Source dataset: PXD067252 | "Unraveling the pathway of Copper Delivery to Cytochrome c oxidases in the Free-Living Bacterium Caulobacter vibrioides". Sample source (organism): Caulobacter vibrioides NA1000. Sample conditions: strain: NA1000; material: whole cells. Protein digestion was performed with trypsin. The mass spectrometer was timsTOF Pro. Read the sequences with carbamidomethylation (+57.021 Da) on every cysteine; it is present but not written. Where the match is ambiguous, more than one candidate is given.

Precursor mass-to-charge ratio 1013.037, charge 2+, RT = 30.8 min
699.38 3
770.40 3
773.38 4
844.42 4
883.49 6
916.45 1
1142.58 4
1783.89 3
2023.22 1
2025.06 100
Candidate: LKQEAEAIGAVAAPTDVADR [fairly confident, 90%]
Elemental formula: C86H145N25O31; Bonds covered: 6 of 19; Protein match: Short chain dehydrogenase (CCNA_03799, A0A0H3CG21); Protein positions: 75-94; Observed mass: 2024.059 Da
Fragment matches:
773.38 → y7
844.42 → y8
1142.58 → y12
1783.89 → y18
699.38 → b6
770.40 → b7
883.49 → b8
2025.06 → parent